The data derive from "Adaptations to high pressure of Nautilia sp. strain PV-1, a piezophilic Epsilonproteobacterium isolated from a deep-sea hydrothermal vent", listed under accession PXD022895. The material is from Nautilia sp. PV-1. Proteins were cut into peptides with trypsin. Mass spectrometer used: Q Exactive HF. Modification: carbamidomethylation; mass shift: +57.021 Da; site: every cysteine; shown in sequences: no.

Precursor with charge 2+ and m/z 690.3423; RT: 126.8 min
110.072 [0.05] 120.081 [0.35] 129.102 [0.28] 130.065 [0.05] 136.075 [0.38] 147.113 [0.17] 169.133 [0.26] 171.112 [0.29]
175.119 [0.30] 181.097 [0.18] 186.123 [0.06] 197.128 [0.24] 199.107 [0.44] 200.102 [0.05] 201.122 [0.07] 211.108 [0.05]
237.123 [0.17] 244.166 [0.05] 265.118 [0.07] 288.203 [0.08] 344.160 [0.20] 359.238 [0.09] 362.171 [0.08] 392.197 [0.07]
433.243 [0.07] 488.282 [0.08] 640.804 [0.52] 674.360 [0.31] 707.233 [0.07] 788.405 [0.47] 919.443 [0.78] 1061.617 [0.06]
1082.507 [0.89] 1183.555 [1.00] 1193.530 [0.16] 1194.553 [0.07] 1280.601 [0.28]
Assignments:
y1+ +R	175.119
y2+ +L	288.203
y3+ +A	359.238
y4+ +E	488.282
y5+ +W	674.360
y6+ +N	788.405
y7+ +M	919.443
y8+ +Y	1082.507
y9+ +T	1183.555
y10+ +P	1280.601
y10++	640.804
b2+ +VP	197.128
a2+	169.133
internal PT-CO	171.112
internal PT-H2O	181.097
internal PT	199.107
internal TY-CO	237.123
internal TY	265.118
internal PTY-H2O	344.160
internal PTY	362.171
immonium Y	136.075
Proposed sequence: VPTYMNWEALR, probability 0.99
Mods: none
Elemental formula: C63H94N16O17S
Theoretical neutral mass: 1378.6704 Da
Share of listed intensity explained: 81%
Bond coverage: 10 of 10
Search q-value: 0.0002
Protein match: Carbon monoxide-induced hydrogenase, large subunit (NAMH_1057, B9L9Z8)
Protein positions: 322-332